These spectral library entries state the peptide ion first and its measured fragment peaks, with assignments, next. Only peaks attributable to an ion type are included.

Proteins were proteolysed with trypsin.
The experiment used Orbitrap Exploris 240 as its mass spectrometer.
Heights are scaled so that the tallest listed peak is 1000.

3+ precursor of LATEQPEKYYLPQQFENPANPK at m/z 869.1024
mz = 185.129 i = 530 id = b2+
mz = 244.166 i = 873 id = y2+
mz = 286.174 i = 339 id = b3+
mz = 354.176 i = 519 id = int. PQQ
mz = 355.199 i = 427 id = int. PEK
mz = 358.208 i = 214 id = y3+
mz = 526.299 i = 579 id = y5+
mz = 543.274 i = 241 id = b5+
mz = 626.804 i = 382 id = y11-NH3++
mz = 635.311 i = 620 id = y11++
mz = 691.863 i = 288 id = y12++
mz = 744.329 i = 273 id = int. PQQFEN
mz = 769.381 i = 386 id = b7+
mz = 794.409 i = 934 id = int. PEKYYL
mz = 916.453 i = 349 id = y8+
mz = 1044.514 i = 470 id = y9+
mz = 1060.535 i = 510 id = b9+
mz = 1223.601 i = 444 id = b10+
mz = 1269.631 i = 1000 id = y11+
mz = 1336.698 i = 399 id = b11+
Est. probability: 0.99

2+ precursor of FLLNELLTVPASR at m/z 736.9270
mz = 158.092 i = 136 id = y1-NH3+
mz = 175.119 i = 559 id = y1+
mz = 233.165 i = 666 id = a2+
mz = 261.159 i = 450 id = b2+
mz = 328.223 i = 145 id = int. LLT
mz = 357.178 i = 241 id = int. LNE
mz = 413.213 i = 176 id = y4-NH3+
mz = 430.239 i = 825 id = y4+
mz = 529.309 i = 266 id = y5+
mz = 600.304 i = 164 id = b5-NH3+
mz = 617.329 i = 225 id = b5+
mz = 630.356 i = 904 id = y6+
mz = 743.442 i = 1000 id = y7+
mz = 856.525 i = 757 id = y8+
mz = 985.566 i = 474 id = y9+
mz = 1099.611 i = 572 id = y10+
mz = 1212.703 i = 349 id = y11+
Est. probability: 0.99

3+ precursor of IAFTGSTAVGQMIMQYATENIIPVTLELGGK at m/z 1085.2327
mz = 169.134 i = 41 id = int. PV-CO
mz = 185.128 i = 47 id = b2+
mz = 186.087 i = 35 id = int. GQ
mz = 197.127 i = 33 id = int. PV
mz = 215.140 i = 41 id = int. TL
mz = 231.098 i = 34 id = int. TE
mz = 260.107 i = 44 id = int. QM
mz = 261.156 i = 70 id = y3+
mz = 332.196 i = 42 id = b3+
mz = 357.177 i = 36 id = int. ENI
mz = 373.189 i = 33 id = int. QMI
mz = 374.240 i = 93 id = y4+
mz = 411.262 i = 32 id = int. IPVT
mz = 433.244 i = 48 id = b4+
mz = 458.224 i = 49 id = int. TENI
mz = 503.281 i = 63 id = y5+
mz = 540.303 i = 89 id = int. PVTLE
mz = 653.387 i = 89 id = int. PVTLEL
mz = 660.336 i = 42 id = b7-H2O+
mz = 717.415 i = 85 id = y7+
mz = 749.387 i = 62 id = b8+
mz = 848.452 i = 117 id = b9+
mz = 913.535 i = 1000 id = y9+
mz = 1026.619 i = 433 id = y10+
mz = 1033.536 i = 73 id = b11+
mz = 1139.703 i = 68 id = y11+
mz = 1164.581 i = 126 id = b12+
mz = 1253.757 i = 90 id = y12+
mz = 1259.642 i = 50 id = b13-H2O+
mz = 1408.698 i = 38 id = b14+
mz = 1483.836 i = 57 id = y14+
Est. probability: 0.99

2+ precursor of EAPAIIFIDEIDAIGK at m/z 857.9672
mz = 169.097 i = 833 id = int. AP
mz = 173.092 i = 167 id = a2+
mz = 186.124 i = 102 id = y2-H2O+
mz = 201.087 i = 110 id = b2+
mz = 204.135 i = 353 id = y2+
mz = 229.119 i = 70 id = int. ID
mz = 233.166 i = 70 id = int. IF-CO
mz = 261.160 i = 74 id = int. IF
mz = 280.130 i = 422 id = b3-H2O+
mz = 282.181 i = 797 id = int. PAI
mz = 298.140 i = 99 id = b3+
mz = 300.155 i = 69 id = int. IDA
mz = 317.217 i = 96 id = y3+
mz = 351.166 i = 362 id = b4-H2O+
mz = 358.162 i = 71 id = int. IDE
mz = 369.178 i = 229 id = b4+
mz = 388.254 i = 276 id = y4+
mz = 395.265 i = 208 id = int. PAII
mz = 454.268 i = 127 id = a5+
mz = 464.252 i = 147 id = b5-H2O+
mz = 473.189 i = 84 id = int. DEID
mz = 482.262 i = 234 id = b5+
mz = 503.283 i = 175 id = y5+
mz = 542.334 i = 145 id = int. PAIIF
mz = 616.373 i = 82 id = y6+
mz = 745.411 i = 111 id = y7+
mz = 860.433 i = 319 id = y8+
mz = 973.518 i = 485 id = y9+
mz = 1120.589 i = 1000 id = y10+
mz = 1233.676 i = 720 id = y11+
mz = 1346.756 i = 168 id = y12+
mz = 1514.849 i = 85 id = y14+
Est. probability: 0.99

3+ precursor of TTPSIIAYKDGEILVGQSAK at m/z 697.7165
mz = 157.097 i = 543 id = int. VG
mz = 159.077 i = 136 id = int. SA
mz = 175.108 i = 670 id = a2+
mz = 185.092 i = 686 id = b2-H2O+
mz = 200.140 i = 104 id = y2-H2O+
mz = 203.103 i = 468 id = b2+
mz = 280.166 i = 295 id = int. PSI-H2O
mz = 298.176 i = 622 id = int. PSI
mz = 305.182 i = 262 id = y3+
mz = 383.264 i = 165 id = int. ILVG
mz = 411.260 i = 297 id = int. PSII
mz = 490.262 i = 1000 id = y5+
mz = 589.329 i = 689 id = y6+
mz = 622.845 i = 288 id = y12++
mz = 630.349 i = 152 id = y18+++
mz = 702.414 i = 674 id = y7+
mz = 704.378 i = 186 id = y13++
mz = 739.894 i = 293 id = y14++
mz = 796.435 i = 558 id = y15++
mz = 815.497 i = 347 id = y8+
mz = 852.980 i = 239 id = y16++
mz = 853.482 i = 280 id = y16++ M+1
mz = 896.497 i = 324 id = y17++
mz = 945.028 i = 427 id = y18++
mz = 1001.566 i = 304 id = y10+
mz = 1116.586 i = 587 id = y11+
mz = 1244.686 i = 309 id = y12+
mz = 1478.786 i = 281 id = y14+
Est. probability: 0.99

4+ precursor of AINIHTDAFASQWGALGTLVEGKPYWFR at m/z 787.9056
mz = 157.134 i = 239 id = a2+
mz = 159.092 i = 1000 id = immonium W
mz = 175.119 i = 328 id = y1+
mz = 242.150 i = 198 id = int. GAL
mz = 299.171 i = 196 id = b3+
mz = 726.884 i = 341 id = y12++
mz = 768.383 i = 897 id = y5+
mz = 818.944 i = 223 id = y14++
mz = 836.425 i = 517 id = b8+
mz = 847.453 i = 702 id = y15++
mz = 896.476 i = 176 id = y6+
mz = 940.500 i = 419 id = y16++
mz = 941.001 i = 628 id = y16++ M+1
mz = 953.501 i = 592 id = y7+
mz = 983.496 i = 588 id = b9+
mz = 1054.532 i = 267 id = b10+
mz = 1082.540 i = 642 id = y8+
mz = 1181.613 i = 500 id = y9+
mz = 1269.629 i = 304 id = b12+
mz = 1452.777 i = 200 id = y12+
Est. probability: 0.99